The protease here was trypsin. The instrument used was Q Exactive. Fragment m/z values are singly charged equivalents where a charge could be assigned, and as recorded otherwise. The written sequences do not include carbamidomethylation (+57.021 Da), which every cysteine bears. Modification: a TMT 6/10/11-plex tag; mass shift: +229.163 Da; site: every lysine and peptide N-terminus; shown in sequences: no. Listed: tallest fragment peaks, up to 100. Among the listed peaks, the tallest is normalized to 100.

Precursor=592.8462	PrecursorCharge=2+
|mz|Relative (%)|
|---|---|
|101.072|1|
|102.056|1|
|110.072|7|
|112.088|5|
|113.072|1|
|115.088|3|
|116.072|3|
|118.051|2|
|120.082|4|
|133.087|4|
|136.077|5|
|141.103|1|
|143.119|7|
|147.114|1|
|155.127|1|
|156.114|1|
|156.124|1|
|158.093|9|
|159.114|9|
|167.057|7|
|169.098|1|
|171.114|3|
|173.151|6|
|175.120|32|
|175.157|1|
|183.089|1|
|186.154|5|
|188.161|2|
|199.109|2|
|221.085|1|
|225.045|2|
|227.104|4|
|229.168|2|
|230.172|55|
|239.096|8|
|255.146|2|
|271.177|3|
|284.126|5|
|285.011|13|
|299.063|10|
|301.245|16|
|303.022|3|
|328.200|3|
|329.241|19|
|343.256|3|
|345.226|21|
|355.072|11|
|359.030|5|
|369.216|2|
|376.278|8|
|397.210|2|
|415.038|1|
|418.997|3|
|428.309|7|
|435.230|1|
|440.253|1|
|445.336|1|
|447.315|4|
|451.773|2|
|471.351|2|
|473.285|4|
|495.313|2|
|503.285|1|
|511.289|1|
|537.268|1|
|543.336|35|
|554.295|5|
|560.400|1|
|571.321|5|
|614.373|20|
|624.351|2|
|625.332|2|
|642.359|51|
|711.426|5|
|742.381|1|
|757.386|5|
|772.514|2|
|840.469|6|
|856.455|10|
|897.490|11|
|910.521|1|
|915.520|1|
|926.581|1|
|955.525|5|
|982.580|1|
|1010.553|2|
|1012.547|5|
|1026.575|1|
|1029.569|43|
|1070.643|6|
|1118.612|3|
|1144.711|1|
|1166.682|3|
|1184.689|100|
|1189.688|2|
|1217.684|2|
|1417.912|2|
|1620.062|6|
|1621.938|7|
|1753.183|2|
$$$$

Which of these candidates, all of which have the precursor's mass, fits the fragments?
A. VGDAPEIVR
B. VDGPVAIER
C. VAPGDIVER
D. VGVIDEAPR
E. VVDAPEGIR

Option E. Matched fragment ions of the b and y series: 4 for A, 4 for B, 4 for C, 4 for D and 13 for E.

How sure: high, 99%
Peak assignments:
102.06  immonium E
112.09  immonium R-17
158.09  y1-17
175.12  y1
230.17  intact tag
271.18  y2-17
284.13  int. DAP
301.25  a1
328.20  y3-17
329.24  b1
345.23  y3
397.21  int. PEGI
428.31  b2
543.34  b3
554.30  y5-17
571.32  y5
614.37  b4
624.35  y6-18
625.33  y6-17
642.36  y6
711.43  b5
757.39  y7
840.47  b6
856.46  y8
897.49  b7
1184.69  prec